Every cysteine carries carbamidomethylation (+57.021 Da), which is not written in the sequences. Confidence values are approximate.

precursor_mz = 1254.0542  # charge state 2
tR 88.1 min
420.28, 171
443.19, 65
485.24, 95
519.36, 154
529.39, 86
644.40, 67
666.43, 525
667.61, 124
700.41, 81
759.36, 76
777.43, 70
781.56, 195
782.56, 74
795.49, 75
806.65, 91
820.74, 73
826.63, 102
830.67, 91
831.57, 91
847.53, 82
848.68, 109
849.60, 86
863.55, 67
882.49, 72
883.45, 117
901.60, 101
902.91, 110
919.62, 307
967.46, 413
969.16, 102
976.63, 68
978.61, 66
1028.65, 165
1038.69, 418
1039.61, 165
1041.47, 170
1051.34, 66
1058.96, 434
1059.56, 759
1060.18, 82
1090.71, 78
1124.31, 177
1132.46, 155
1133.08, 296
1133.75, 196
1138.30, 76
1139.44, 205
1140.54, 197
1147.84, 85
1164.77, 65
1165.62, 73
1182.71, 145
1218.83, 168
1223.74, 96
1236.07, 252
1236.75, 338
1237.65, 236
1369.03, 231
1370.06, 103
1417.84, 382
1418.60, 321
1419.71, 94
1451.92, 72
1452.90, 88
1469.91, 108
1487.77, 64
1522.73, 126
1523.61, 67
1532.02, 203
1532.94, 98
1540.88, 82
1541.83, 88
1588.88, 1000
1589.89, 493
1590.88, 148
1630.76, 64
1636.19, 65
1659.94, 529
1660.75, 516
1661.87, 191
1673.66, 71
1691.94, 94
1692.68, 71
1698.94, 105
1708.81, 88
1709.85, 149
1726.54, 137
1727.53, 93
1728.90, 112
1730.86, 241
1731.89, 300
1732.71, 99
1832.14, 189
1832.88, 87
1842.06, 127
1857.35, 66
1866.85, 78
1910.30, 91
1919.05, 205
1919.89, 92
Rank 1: DQFPTSTAAGNYDTAWDFVGESK
Assignment confidence: secure, 99%
Chemical formula: C111H155N27O40
Mass error: +0.6 ppm
Share of listed intensity explained: 53%
Backbone bonds with an ion: 14 of 22
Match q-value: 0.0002
From protein: Lipoprotein (MXAN_7199, Q1CWB1)
Location: 511-533
Organism: Myxococcus xanthus
Order not fixed by the main ion series: D1-F3, P4-T5, Y12-T14, G20-K23
What each peak is: 1588.88 = y14 | 1659.94 = y15 | 666.43 = y6 | 1660.75 = y15 M+1 | 1589.89 = y14 M+1 | 1058.96 = y20++ | 1038.69 = y9 | 967.46 = y8 | 1417.84 = y12 | 1236.75 = b12-NH3 or y11-H2O | 919.62 = b9 | 1731.89 = y16 M+1 | 1730.86 = y16 | 1919.05 = y18 | 781.56 = y7 | 1832.14 = y17 | 420.28 = y4 | 1039.61 = y9 M+1 | 519.36 = y5 | 1709.85 = b16-NH3 | 1842.06 = b17 | 1522.73 = b15-H2O | 667.61 = y6 M+1 | 848.68 = b8 | 1469.91 = b14 | 1698.94 = a16 | 901.60 = b9-H2O | 1919.89 = y18 M+1 | 830.67 = y15++ or b8-H2O | 831.57 = b8-NH3 | 1708.81 = b16-H2O | 1541.83 = b15 M+1 | 1540.88 = b15 | 1090.71 = b11 | 782.56 = y7 M+1 | 1451.92 = b14-H2O | 777.43 = b7 | 976.63 = b10 | 1523.61 = b15-H2O M+1

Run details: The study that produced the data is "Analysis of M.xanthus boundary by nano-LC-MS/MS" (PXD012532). Taxon: Myxococcus xanthus DK 1622. The sample: strain: DK1622; material: colony cells from interaction zone; medium: CTT agar (1.5%); pairing: wild type with wild type (non-boundary); genotype: wild type. Protease for the digest: trypsin. Spectra from LTQ Orbitrap Velos, fragmentation method CID. Fragment tolerance: 0.5 m/z.